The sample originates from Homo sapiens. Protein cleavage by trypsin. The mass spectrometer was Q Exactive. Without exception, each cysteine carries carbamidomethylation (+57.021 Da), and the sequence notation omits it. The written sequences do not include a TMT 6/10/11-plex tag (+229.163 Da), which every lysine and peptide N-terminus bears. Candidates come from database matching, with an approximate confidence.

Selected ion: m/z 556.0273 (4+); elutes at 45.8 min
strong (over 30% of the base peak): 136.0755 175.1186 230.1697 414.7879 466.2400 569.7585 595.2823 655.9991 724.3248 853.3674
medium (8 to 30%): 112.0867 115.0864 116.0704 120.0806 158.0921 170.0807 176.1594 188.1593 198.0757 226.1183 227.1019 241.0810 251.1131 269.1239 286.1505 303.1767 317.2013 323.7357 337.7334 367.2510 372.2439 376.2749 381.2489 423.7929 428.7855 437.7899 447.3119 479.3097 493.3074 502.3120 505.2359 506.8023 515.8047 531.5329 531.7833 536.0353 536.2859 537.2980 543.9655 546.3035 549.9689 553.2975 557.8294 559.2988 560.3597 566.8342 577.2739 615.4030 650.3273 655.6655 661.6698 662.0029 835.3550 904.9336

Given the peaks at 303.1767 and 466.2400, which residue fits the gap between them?
The gap equals 163.0633 and corresponds to tyrosine (Y), which has a residue mass of 163.0633.

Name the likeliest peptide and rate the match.
SKS[Phospho]IEEREEEYQR
Certainty: 0.98

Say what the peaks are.
112.0867 imm R-NH3; 136.0755 imm Y; 158.0921 y1-NH3; 175.1186 y1; 230.1697 cleaved tag; 286.1505 y2-NH3; 303.1767 y2; 317.2013 b1; 337.7334 b2++; 372.2439 b3-H3PO4++; 428.7855 b4-H3PO4++; 466.2400 y3; 493.3074 b5-H3PO4++; 505.2359 y7++; 531.5329 precursor-H3PO4++++; 531.7833 precursor-H3PO4++++ isotope; 557.8294 b6-H3PO4++; 569.7585 y8++; 577.2739 y4-H2O; 595.2823 y4; 724.3248 y5; 835.3550 y6-H2O; 853.3674 y6

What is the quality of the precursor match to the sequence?
The calculated m/z is 556.0280, so the error is -1.3 ppm.

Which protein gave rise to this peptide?
cAMP-regulated phosphoprotein 21 (ARPP21, Q9UBL0), residues 278 to 290; number of other genes with the same peptide: 1.

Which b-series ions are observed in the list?
b1 and b2.